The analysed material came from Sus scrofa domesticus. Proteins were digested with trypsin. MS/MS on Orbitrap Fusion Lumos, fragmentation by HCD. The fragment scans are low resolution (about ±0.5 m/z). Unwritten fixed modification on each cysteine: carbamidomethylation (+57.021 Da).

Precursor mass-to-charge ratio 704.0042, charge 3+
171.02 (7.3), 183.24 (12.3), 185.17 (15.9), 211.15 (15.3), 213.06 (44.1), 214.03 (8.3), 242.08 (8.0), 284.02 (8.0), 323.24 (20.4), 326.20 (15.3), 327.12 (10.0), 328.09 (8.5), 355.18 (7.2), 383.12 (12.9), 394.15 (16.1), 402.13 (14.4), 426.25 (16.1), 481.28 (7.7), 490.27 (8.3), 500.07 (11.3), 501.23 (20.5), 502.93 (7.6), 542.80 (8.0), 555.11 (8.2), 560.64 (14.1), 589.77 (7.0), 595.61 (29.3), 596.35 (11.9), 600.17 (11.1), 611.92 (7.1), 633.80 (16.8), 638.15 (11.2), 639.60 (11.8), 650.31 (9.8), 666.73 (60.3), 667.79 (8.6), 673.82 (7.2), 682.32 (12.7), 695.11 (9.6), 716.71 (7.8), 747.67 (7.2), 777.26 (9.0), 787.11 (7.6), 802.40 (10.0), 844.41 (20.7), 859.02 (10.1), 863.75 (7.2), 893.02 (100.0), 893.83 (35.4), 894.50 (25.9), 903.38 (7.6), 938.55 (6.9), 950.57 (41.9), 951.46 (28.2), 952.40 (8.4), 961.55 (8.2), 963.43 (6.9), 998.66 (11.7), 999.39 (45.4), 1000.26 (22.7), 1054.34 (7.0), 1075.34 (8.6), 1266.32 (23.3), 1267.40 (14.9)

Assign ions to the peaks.
y3 +PAK(+8) 323.24
y4 +A 394.15
y9 1054.34
y11²⁺ +PD 633.80
y13³⁺ +VK(+8) 501.23
y14²⁺ +A 787.11
y16²⁺ +PD 893.02
y16³⁺ 595.61
y17²⁺ +D 950.57
y18²⁺ +P 999.39
y18³⁺ 666.73
b2 +IP 211.15
b3 +D 326.20
b15²⁺ 859.02
b16²⁺ +A 894.50
b8 or y15²⁺ 844.41

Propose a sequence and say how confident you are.
IPDPDAVK(+8)PDDWDEDAPAK(+8)
Probability correct: 0.99
Competing matches: n/a

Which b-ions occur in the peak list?
b2, b3, b15 and b16.

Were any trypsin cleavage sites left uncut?
None.